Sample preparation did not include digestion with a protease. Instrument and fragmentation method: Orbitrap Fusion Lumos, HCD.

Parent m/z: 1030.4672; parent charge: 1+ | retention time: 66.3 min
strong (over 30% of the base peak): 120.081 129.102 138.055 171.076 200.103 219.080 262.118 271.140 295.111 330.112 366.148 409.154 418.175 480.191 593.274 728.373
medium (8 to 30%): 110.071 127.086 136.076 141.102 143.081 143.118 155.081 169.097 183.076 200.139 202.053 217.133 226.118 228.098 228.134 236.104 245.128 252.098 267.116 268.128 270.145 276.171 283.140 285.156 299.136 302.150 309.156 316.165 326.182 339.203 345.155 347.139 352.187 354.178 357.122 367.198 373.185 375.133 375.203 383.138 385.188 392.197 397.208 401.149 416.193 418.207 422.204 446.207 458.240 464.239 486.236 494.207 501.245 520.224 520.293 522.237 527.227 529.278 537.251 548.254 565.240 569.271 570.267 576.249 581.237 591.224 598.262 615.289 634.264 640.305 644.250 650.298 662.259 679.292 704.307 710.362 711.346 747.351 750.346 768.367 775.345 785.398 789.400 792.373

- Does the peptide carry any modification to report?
  Yes. To be listed: oxidation on M4.

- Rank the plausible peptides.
  AQAM(+15.99)FNLGY
Probability: 99%

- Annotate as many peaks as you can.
  271.14 b3
418.18 b4
200.10 b2
728.37 b7-CH4SO
120.08 immonium F
662.26 b6-NH3
565.24 b5
615.29 b6-CH4SO
501.25 b5-CH4SO
792.37 b7
354.18 b4-CH4SO
537.25 a5
352.19 y3
401.15 b4-NH3
679.29 b6
775.35 b7-NH3
785.40 b8-CH4SO
136.08 immonium Y

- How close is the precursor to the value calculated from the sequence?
  The error is +0.9 ppm relative to the theoretical m/z of 1030.4662.

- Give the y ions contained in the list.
  y3.

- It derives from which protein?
  Protein sel-1 homolog 1 (SEL1L, Q9UBV2), residues 664 to 672.